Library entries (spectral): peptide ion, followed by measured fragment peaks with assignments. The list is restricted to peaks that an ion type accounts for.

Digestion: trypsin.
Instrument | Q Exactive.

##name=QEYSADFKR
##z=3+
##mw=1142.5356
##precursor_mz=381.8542
       MZ       int assignment
-----------------------------
  101.071         7        a1
  112.087         4 immonium R-17
  120.081        70 immonium F
  136.076       100 immonium Y
  159.077         7 internal-SA
  175.119        50        y1
  240.098        15     b2-18
  276.169         7 internal-FK
  283.158         3    y4(2+)
  286.188         5     y2-17
  303.215        25        y2
  318.677         2    y5(2+)
  403.161         5     b3-18
  450.285        55        y3
  490.194         5     b4-18
  565.311        24        y4
  636.348        14        y5
  723.377        32        y6
Confidence in the match: near certain

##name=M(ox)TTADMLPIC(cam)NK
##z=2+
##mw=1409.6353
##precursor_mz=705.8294
       MZ       int assignment
-----------------------------
  104.053         3 immonium M
  129.103        35     y1-18
  130.086        13     y1-17
  133.043         7 immonium C(cam)
  147.113        15        y1
  183.149        23 internal-LP-28
  185.092        22     b2-64
  211.145        17 internal-LP
  221.095        15        a2
  231.079        12     b2-18
  249.091        45        b2
  261.156         9        y2
  275.082         8 internal-C(cam)N
  288.120        10 internal-TAD
  332.129         6     b3-18
  350.139         7        b3
  371.174        24 internal-PIC(cam)
  403.175         4     y3-18
  404.161         8     y3-17
  421.187        45        y3
  485.218         9 internal-PIC(cam)N
  534.272         4        y4
  614.295        10     y5-17
  631.325       100        y5
  744.413        10        y6
  875.455         5        y7
Confidence in the match: near certain

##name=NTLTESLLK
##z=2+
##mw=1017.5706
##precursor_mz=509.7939
       MZ       int assignment
-----------------------------
  129.102        63     y1-18
  130.087        48     y1-17
  147.113        73        y1
  173.129        10 internal-SL-28
  187.144        44 internal-TL-28
  188.103        93        a2
  197.129        23 internal-TL-18
  198.087        39     b2-18
  199.072        11     b2-17
  201.123        20 internal-SL
  203.103        16 internal-TE-28
  215.139        23 internal-TL
  216.098        49        b2
  231.098        31 internal-TE
  242.186         7     y2-18
  260.197        46        y2
  300.120        37 internal-TES-18
  311.171         8     b3-18
  312.155        13     b3-17
  318.130        47 internal-TES
  330.166         7 internal-ESL
  373.280        16        y3
  413.203        59     b4-17
  431.214        27 internal-LTES
  460.314        40        y4
  589.354        24        y5
  690.405       100        y6
  803.486        50        y7
Confidence in the match: near certain

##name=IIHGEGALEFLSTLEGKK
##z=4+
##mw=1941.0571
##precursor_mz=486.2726
       MZ       int assignment
-----------------------------
  102.055        20 immonium E
  110.072        22 immonium H
  120.081       100 immonium F
  129.103        33     y1-18
  130.087         5     y1-17
  147.113        10        y1
  171.077         2 internal-ST-18
  186.124        13 internal-GK
  187.144         2 internal-TL-28
  189.087         2 internal-ST
  195.088         4 internal-HG
  199.179         2        a2
  201.125         2 internal-LS
  215.139         9 internal-TL
  233.165        19 internal-FL-28
  243.133         9 internal-LE
  249.123        20 internal-EF-28
  251.149         2 internal-IH
  261.161         3 internal-FL
  277.118         7 internal-EF
  315.167         3 internal-EGK
  324.131         4 internal-HGE
  332.230        17        y3
  346.224         3     b3-18
  364.234        12        b3
  381.153         4 internal-HGEG
  381.722         4    y7(2+)
  421.256         3        b4
  443.262         3     y4-18
  461.273        12        y4
  574.355        12        y5
  607.319        10        b6
  650.363         5        a7
  675.400        11        y6
  678.359        36        b7
  762.434        48        y7
  791.434         5        b8
  875.520        12        y8
 1022.588         4        y9
Confidence in the match: near certain

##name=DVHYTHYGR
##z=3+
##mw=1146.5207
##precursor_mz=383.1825
       MZ       int assignment
-----------------------------
  110.072       100 immonium H
  112.088         3 immonium R-17
  136.076        30 immonium Y
  158.093         6     y1-17
  175.120        14        y1
  187.108        32        a2
  211.120         1 internal-TH-28
  215.115         4     y2-17
  232.141        13        y2
  237.135         2 internal-VH
  239.115         4 internal-TH
  273.136        16 internal-HY-28
  301.130        16 internal-HY
  317.161         2    y5(2+)
  334.153         2     b3-18
  352.162         5        b3
  378.179         4     y3-17
  395.205        28        y3
  402.179         7 internal-HYT
  467.223         2    y7(2+)
  515.238         1     y4-17
  532.266        23        y4
  633.312        15        y5
  796.380        13        y6
  933.434        10        y7
Confidence in the match: near certain